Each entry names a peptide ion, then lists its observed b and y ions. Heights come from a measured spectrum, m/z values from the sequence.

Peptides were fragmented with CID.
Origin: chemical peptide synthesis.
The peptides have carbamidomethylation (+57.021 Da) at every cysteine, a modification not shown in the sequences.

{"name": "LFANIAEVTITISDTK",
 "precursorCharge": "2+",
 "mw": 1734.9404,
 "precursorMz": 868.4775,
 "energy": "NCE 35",
 "peaks": {"248.1605": [24, "y2"], "261.1598": [24, "b2"], "332.1969": [24, "b3"], "363.1874": [49, "y3"], "446.2398": [85, "b4"], "450.2195": [171, "y4"], "489.2793": [12, "y9^2"], "553.8006": [49, "y10^2"], "559.3239": [195, "b5"], "563.3035": [122, "y5"], "589.3192": [37, "y11^2"], "630.3610": [73, "b6"], "645.8612": [24, "y12^2"], "664.3512": [439, "y6"], "702.8827": [85, "y13^2"], "738.4012": [110, "y14^2"], "759.4036": [122, "b7"], "777.4352": [207, "y7"], "811.9354": [219, "y15^2"], "858.4720": [378, "b8"], "878.4829": [378, "y8"], "959.5197": [85, "b9"], "977.5513": [292, "y9"], "1072.6038": [85, "b10"], "1106.5940": [402, "y10"], "1173.6514": [24, "b11"], "1177.6311": [999, "y11"], "1286.7355": [24, "b12"], "1290.7151": [122, "y12"], "1373.7675": [61, "b13"], "1404.7581": [73, "y13"], "1475.7952": [122, "y14"], "1488.7944": [24, "b14"], "1589.8422": [49, "b15"]}}

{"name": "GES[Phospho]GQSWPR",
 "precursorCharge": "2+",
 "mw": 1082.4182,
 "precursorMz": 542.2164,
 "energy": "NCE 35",
 "peaks": {"175.1190": [100, "y1"], "187.0713": [70, "b2"], "272.1717": [999, "y2"], "273.1452": [120, "y4^2"], "337.1745": [20, "y5^2"], "354.0697": [120, "b3"], "365.6852": [30, "y6^2"], "411.0912": [50, "b4"], "449.1844": [549, "y7^2"], "458.2510": [360, "y3"], "513.7057": [779, "y8^2"], "545.2831": [20, "y4"], "626.1818": [60, "b6"], "673.3416": [70, "y5"], "730.3631": [150, "y6"], "812.2610": [290, "b7"], "897.3615": [160, "y7"], "909.3138": [40, "b8"]}}

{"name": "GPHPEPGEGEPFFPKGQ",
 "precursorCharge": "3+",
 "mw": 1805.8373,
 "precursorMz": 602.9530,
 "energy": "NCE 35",
 "peaks": {"401.1799": [20, "b8^2"], "410.7213": [999, "y7^2"], "429.2456": [130, "y4"], "494.2120": [380, "b10^2"], "518.2358": [40, "b5"], "542.7383": [80, "b11^2"], "568.2745": [10, "y10^2"], "576.3140": [120, "y5"], "616.2725": [30, "b12^2"], "645.3117": [40, "y12^2"], "689.8068": [130, "b13^2"], "723.3824": [60, "y6"], "758.3594": [10, "y14^2"], "801.3526": [30, "b8"], "802.3806": [20, "b15^2"], "820.4352": [280, "y7"], "830.8914": [20, "b16^2"], "858.3741": [10, "b9"], "987.4166": [320, "b10"]}}

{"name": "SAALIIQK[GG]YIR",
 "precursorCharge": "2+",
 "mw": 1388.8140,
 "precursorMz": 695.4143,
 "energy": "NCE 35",
 "peaks": {"230.1135": [130, "b3"], "288.2030": [120, "y2"], "343.1976": [290, "b4"], "411.2350": [70, "y5^2"], "451.2664": [320, "y3"], "456.2816": [330, "b5"], "467.7771": [30, "y6^2"], "524.3191": [60, "y7^2"], "569.3657": [140, "b6"], "580.8611": [180, "y8^2"], "616.3797": [220, "y9^2"], "821.4628": [569, "y5"], "934.5469": [999, "y6"], "939.5622": [180, "b8"], "1047.6310": [370, "y7"], "1102.6255": [130, "b9"], "1160.7150": [30, "y8"], "1215.7096": [250, "b10"]}}

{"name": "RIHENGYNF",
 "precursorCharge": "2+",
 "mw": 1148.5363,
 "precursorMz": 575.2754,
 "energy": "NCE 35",
 "peaks": {"166.0863": [10, "y1"], "270.1924": [30, "b2"], "280.1292": [110, "y2"], "325.6721": [20, "b5^2"], "354.1828": [30, "b6^2"], "407.2514": [100, "b3"], "435.7145": [110, "b7^2"], "443.1925": [40, "y3"], "492.7359": [999, "b8^2"], "500.2140": [20, "y4"], "536.2939": [130, "b4"], "614.2569": [30, "y5"], "650.3369": [60, "b5"], "707.3583": [40, "b6"], "743.2995": [30, "y6"], "870.4217": [330, "b7"], "880.3584": [30, "y7"], "984.4646": [20, "b8"]}}

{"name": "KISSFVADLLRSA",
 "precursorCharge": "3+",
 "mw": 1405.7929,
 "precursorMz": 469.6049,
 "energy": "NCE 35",
 "peaks": {"177.0870": [110, "y2"], "242.1863": [30, "b2"], "280.1818": [80, "y5^2"], "329.2183": [30, "b3"], "331.6972": [150, "b6^2"], "333.1881": [509, "y3"], "337.6952": [140, "y6^2"], "367.2158": [280, "b7^2"], "373.2138": [260, "y7^2"], "416.2504": [40, "b4"], "422.7480": [50, "y8^2"], "424.7292": [350, "b8^2"], "446.2722": [999, "y4"], "481.2713": [360, "b9^2"], "537.8134": [210, "b10^2"], "559.3562": [180, "y5"], "563.3188": [170, "b5"], "615.8639": [529, "b11^2"], "659.3799": [280, "b12^2"], "662.3872": [290, "b6"], "674.3832": [270, "y6"], "733.4243": [110, "b7"], "745.4203": [110, "y7"], "848.4512": [250, "b8"], "961.5353": [50, "b9"]}}

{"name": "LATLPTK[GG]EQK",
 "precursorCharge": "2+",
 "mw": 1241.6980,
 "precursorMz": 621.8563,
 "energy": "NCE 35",
 "peaks": {"185.1284": [20, "b2"], "275.1714": [20, "y2"], "286.1761": [170, "b3"], "374.2034": [20, "y5^2"], "399.2602": [100, "b4"], "404.2140": [30, "y3"], "422.7298": [330, "y6^2"], "479.2718": [130, "y7^2"], "529.7957": [250, "y8^2"], "548.8035": [40, "b9^2"], "565.3142": [509, "y9^2"], "597.3607": [30, "b6"], "646.3519": [40, "y4"], "747.3995": [50, "y5"], "839.4985": [20, "b7"], "844.4523": [999, "y6"], "957.5364": [110, "y7"], "968.5411": [40, "b8"], "1058.5841": [40, "y8"], "1096.5997": [30, "b9"]}}

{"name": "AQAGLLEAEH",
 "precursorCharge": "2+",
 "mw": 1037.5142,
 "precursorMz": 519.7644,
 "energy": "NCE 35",
 "peaks": {"156.0768": [20, "y1"], "200.1030": [280, "b2"], "271.1401": [160, "b3"], "285.1194": [20, "y2"], "328.1616": [20, "b4"], "356.1565": [90, "y3"], "420.2165": [20, "y8^2"], "441.2456": [180, "b5"], "484.2458": [40, "y9^2"], "485.1991": [240, "y4"], "554.3297": [120, "b6"], "598.2831": [420, "y5"], "683.3723": [70, "b7"], "711.3672": [80, "y6"], "754.4094": [20, "b8"], "768.3887": [430, "y7"], "839.4258": [999, "y8"], "883.4520": [30, "b9"]}}

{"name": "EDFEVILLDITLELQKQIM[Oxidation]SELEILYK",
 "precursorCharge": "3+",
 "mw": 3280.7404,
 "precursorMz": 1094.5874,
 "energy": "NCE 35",
 "peaks": {"392.1452": [20, "b3"], "423.2602": [50, "y3"], "521.1878": [30, "b4"], "536.3442": [30, "y4"], "571.2941": [20, "y9^2"], "620.2562": [90, "b5"], "627.8361": [20, "y10^2"], "665.3868": [70, "y5"], "691.8654": [20, "y11^2"], "733.3403": [150, "b6"], "755.9129": [70, "y12^2"], "778.4709": [60, "y6"], "846.4244": [160, "b7"], "876.4843": [130, "y14^2"], "907.5135": [60, "y7"], "941.0056": [160, "y15^2"], "950.5193": [80, "b16^2"], "959.5084": [240, "b8"], "994.5455": [160, "y8"], "997.5475": [180, "y16^2"], "1014.5486": [100, "b17^2"], "1048.0714": [300, "y17^2"], "1071.0907": [150, "b18^2"], "1074.5354": [160, "b9"], "1104.6134": [40, "y18^2"], "1141.5809": [150, "y9"], "1144.6084": [70, "b19^2"], "1162.1270": [799, "y19^2"], "1187.6194": [80, "b10"], "1218.6689": [949, "y20^2"], "1252.6456": [40, "b21^2"], "1254.6650": [110, "y10"], "1275.2109": [929, "y21^2"], "1288.6671": [60, "b11"], "1309.1877": [70, "b22^2"], "1331.7531": [999, "y22^2"], "1373.7090": [90, "b23^2"], "1381.2872": [350, "y23^2"], "1382.7236": [130, "y11"], "1401.7512": [40, "b12"], "1430.2510": [40, "b24^2"], "1445.8085": [80, "y24^2"], "1486.7931": [130, "b25^2"], "1510.8186": [30, "y12"], "1519.3427": [30, "y25^2"], "1530.7938": [20, "b13"], "1568.3247": [40, "b26^2"], "1643.8778": [20, "b14"], "1771.9364": [20, "b15"]}}

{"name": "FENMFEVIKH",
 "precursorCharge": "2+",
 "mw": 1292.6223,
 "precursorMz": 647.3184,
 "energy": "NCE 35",
 "peaks": {"277.1183": [300, "b2"], "284.1717": [170, "y2"], "391.1612": [410, "b3"], "397.2558": [150, "y3"], "452.2415": [50, "y7^2"], "496.3242": [210, "y4"], "509.2629": [999, "y8^2"], "522.2017": [140, "b4"], "569.7837": [30, "b9^2"], "573.7842": [200, "y9^2"], "625.3668": [659, "y5"], "669.2701": [80, "b5"], "772.4352": [829, "y6"], "798.3127": [120, "b6"], "897.3811": [240, "b7"], "903.4757": [320, "y7"], "1010.4652": [400, "b8"], "1017.5186": [659, "y8"], "1138.5602": [150, "b9"], "1146.5612": [30, "y9"]}}

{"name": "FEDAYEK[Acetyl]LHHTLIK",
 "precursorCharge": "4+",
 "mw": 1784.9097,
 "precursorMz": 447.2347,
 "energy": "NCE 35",
 "peaks": {"187.1441": [60, "y3^2"], "237.6679": [20, "y4^2"], "250.1537": [50, "y6^3"], "260.1969": [20, "y2"], "277.1183": [270, "b2"], "306.1974": [40, "y5^2"], "344.5502": [60, "y8^3"], "373.2809": [20, "y3"], "374.7269": [90, "y6^2"], "387.5644": [40, "y9^3"], "392.1452": [90, "b3"], "431.2689": [250, "y7^2"], "438.2034": [140, "b10^3"], "441.9188": [40, "y10^3"], "463.1823": [220, "b4"], "465.5979": [70, "y11^3"], "474.3286": [20, "y4"], "503.9402": [999, "y12^3"], "516.3217": [490, "y8^2"], "547.2753": [80, "b13^3"], "580.8430": [629, "y9^2"], "611.3875": [30, "y5"], "626.2457": [120, "b5"], "656.8015": [20, "b10^2"], "662.3746": [490, "y10^2"], "697.8932": [50, "y11^2"], "755.2883": [30, "b6"], "763.8674": [20, "b12^2"]}}

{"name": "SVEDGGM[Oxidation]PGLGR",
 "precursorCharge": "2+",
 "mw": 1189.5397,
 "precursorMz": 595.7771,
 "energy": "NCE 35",
 "peaks": {"187.1077": [50, "b2"], "232.1404": [140, "y2"], "316.1503": [50, "b3"], "323.6707": [10, "y6^2"], "345.2245": [20, "y3"], "402.2459": [20, "y4"], "431.1772": [60, "b4"], "488.1987": [120, "b5"], "499.2987": [999, "y5"], "502.7269": [430, "y10^2"], "545.2202": [30, "b6"], "552.2611": [10, "y11^2"], "646.3341": [70, "y6"], "692.2556": [380, "b7"], "703.3556": [90, "y7"], "760.3770": [170, "y8"], "789.3083": [10, "b8"], "846.3298": [10, "b9"], "875.4040": [240, "y9"], "959.4139": [150, "b10"], "1004.4466": [190, "y10"], "1016.4354": [30, "b11"]}}